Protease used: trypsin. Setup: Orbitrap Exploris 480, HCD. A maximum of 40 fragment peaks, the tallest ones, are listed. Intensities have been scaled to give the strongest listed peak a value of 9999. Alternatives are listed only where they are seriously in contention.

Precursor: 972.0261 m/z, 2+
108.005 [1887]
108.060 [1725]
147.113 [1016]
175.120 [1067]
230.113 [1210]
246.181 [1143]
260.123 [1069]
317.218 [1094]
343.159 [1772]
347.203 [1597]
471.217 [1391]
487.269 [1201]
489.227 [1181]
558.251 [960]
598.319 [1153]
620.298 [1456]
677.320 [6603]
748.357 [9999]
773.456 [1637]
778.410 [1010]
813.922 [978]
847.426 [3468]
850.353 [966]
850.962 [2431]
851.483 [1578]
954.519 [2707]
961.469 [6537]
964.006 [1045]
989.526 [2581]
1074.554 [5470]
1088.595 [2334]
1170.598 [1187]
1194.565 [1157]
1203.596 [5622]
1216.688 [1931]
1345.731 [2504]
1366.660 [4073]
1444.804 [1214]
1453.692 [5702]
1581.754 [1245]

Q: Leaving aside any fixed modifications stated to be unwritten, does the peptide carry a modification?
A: No, none to report.

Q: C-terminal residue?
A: K, lysine.

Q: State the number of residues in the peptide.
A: 19 residues.

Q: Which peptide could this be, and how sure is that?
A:
- IEGAQVEKVTDTNGLAAVK - secure, 99%

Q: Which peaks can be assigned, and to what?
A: {"y1": 147.113, "y2": 246.181, "y3": 317.218, "b6": 598.319, "y8": 773.456, "b16 2+": 813.922, "y17 2+": 850.962, "b9": 954.519, "y10": 989.526, "y11": 1088.595, "b11": 1170.598, "y12": 1216.688, "y13": 1345.731, "y14": 1444.804}
Probable co-eluting peptide: TGTTQSYELNVAGGTDATR [z=2] - y1 175.120, b3 260.123, y3 347.203, b5 489.227, y6 620.298, y7 677.320, y8 748.357, y9 847.426, y10 961.469, y11 1074.554, b11 1194.565, y12 1203.596, y13 1366.660, y14 1453.692, y15 1581.754